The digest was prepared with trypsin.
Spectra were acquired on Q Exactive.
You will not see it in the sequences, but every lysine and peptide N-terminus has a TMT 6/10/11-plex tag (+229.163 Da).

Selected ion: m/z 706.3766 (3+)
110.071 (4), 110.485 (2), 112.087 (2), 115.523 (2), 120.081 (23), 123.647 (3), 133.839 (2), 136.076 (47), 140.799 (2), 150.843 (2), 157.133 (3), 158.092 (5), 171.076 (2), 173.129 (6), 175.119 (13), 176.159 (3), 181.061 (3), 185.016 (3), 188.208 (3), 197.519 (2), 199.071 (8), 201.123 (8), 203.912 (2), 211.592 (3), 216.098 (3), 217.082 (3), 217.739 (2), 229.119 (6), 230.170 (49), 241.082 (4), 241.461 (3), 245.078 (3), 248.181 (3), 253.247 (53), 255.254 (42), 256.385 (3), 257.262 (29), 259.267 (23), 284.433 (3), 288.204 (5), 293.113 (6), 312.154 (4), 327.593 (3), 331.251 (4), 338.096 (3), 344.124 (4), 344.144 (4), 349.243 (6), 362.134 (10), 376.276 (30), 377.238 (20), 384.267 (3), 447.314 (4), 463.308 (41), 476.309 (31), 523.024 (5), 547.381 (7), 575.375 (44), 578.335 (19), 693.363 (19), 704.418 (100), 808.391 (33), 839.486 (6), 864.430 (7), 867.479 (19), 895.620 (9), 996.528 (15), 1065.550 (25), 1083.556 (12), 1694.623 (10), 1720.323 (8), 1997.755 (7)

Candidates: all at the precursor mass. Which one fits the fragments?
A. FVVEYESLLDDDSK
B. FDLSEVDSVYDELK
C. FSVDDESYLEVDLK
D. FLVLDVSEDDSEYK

A; FVVEYESLLDDDSK. How many b and y ions match? 12 for A, 2 for B, 2 for C and 2 for D.

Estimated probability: 99%
Peaks accounted for: imm F = 120.081; imm Y = 136.076; internal SL-CO = 173.129; internal ES-H2O = 199.071; internal SL = 201.123; internal ES = 217.082; internal VE = 229.119; tag ion = 230.170; internal EY = 293.113; internal LDD = 344.144; a1 = 349.243; y1 = 376.276; b1 = 377.238; y2 = 463.308; b2 = 476.309; a3 = 547.381; b3 = 575.375; y3 = 578.335; y4 = 693.363; b4 = 704.418; y5 = 808.391; a5 = 839.486; b5 = 867.479; b6 = 996.528; b7-H2O = 1065.550; b7 = 1083.556